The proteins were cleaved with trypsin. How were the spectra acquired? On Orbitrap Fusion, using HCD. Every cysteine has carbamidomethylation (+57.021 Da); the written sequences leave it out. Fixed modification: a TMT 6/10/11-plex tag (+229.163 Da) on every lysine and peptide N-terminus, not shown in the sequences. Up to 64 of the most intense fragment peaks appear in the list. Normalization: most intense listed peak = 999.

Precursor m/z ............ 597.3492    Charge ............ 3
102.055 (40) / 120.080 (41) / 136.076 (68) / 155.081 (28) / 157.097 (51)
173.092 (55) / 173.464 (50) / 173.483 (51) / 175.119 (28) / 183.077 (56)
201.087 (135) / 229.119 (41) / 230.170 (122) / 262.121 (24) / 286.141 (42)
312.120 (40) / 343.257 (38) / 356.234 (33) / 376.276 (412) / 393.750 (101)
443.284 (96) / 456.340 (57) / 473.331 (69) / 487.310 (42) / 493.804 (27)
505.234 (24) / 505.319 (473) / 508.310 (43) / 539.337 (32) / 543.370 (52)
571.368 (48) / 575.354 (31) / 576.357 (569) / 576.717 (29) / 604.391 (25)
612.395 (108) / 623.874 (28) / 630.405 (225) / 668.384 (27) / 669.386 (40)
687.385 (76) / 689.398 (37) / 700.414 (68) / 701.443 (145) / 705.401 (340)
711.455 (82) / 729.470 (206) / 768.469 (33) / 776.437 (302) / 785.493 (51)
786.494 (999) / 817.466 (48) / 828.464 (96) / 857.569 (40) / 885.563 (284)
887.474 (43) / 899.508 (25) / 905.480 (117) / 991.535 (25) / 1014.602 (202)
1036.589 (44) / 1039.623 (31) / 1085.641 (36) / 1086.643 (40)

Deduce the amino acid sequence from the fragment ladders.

Precursor m/z 597.3492, charge 3+, neutral mass 1789.026 Da.

With water plus a proton (19.018) as the starting point, the y ladder from the C-terminus reads:
y1 376.276: +357.258 = K(+229.16)
y2 505.319: +129.043 = E
y3 576.357: +71.038 = A
y4 705.401: +129.044 = E
y5 776.437: +71.036 = A
y6 905.480: +129.043 = E
From: last y ion; to: whole peptide (MH+); difference: 884.55 = residues left unassigned

b series, N-terminal residue first, counted from a proton (1.007):
b1 343.257: +342.250 = L/I with the terminal +229.16
b2 456.340: +113.083 = L/I
b3 543.370: +87.030 = S
b4 630.405: +87.035 = S
b5 729.470: +99.065 = V
b6 786.494: +57.024 = G
b7 885.563: +99.069 = V
b8 1014.602: +129.039 = E
b9 1085.641: +71.039 = A

Match: ILSSVGVEAEAEK, calculated mass 1789.024 Da. The steps do not tell L from I, so the letters chosen there are not shown by the ladders.

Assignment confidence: confident
Peak identities:
m/z 102.055: imm. E
m/z 157.097: int. VG
m/z 173.092: int. EA-CO
m/z 183.077: int. EA-H2O
m/z 201.087: int. EA
m/z 229.119: int. VE
m/z 230.170: whole tag
m/z 286.141: int. GVE
m/z 343.257: b1
m/z 376.276: y1
m/z 456.340: b2
m/z 487.310: y2-H2O
m/z 505.319: y2
m/z 543.370: b3
m/z 576.357: y3
m/z 612.395: b4-H2O
m/z 630.405: b4
m/z 687.385: y4-H2O
m/z 705.401: y4
m/z 711.455: b5-H2O
m/z 729.470: b5
m/z 776.437: y5
m/z 786.494: b6
m/z 857.569: a7
m/z 885.563: b7
m/z 887.474: y6-H2O
m/z 905.480: y6
m/z 1014.602: b8
m/z 1085.641: b9
m/z 1086.643: b9 M+1
Another precursor seems to contribute: DLIEQYTPEVK/3 at m/z 598.34, with b3 571.368, y3 604.391, b4 700.414, y4 701.443, b5 828.464, b6 991.535